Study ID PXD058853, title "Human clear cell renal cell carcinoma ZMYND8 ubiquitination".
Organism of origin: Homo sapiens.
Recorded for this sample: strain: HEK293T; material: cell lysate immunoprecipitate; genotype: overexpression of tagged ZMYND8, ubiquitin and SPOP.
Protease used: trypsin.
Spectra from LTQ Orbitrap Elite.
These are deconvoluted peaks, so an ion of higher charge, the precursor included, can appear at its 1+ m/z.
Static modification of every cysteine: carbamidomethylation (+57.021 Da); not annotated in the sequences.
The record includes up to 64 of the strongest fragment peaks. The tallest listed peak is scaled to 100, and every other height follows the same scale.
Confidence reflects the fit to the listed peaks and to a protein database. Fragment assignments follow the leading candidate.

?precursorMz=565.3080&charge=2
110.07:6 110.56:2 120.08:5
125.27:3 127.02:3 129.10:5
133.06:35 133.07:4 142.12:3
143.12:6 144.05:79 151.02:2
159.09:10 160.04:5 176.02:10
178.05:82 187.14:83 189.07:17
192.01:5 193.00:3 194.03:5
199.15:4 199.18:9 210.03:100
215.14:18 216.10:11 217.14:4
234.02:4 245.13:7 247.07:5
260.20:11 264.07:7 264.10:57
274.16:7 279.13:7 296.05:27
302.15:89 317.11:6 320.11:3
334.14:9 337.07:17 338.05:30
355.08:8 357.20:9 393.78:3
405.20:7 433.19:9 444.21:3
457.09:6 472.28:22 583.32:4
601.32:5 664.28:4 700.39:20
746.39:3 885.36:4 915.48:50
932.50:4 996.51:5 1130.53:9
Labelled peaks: y2 +IK (260.20); y4 +PD (472.28); y5 +E (601.32); y6 +V (700.39); y8 +SQ (915.48); b2 +TI (215.14); y1-H2O (129.10); a2 (187.14); internal SQVE (444.21)
Call: TISQVEPDIK
Confidence in the match: 99%
Error: -1.1 ppm
Bond coverage: 5 of 9
Source protein: ATP-dependent RNA helicase DDX1 (DDX1, Q92499)
Protein's organism: Homo sapiens
Measured neutral mass: 1128.601 Da
Specificity: one end was not made by the enzyme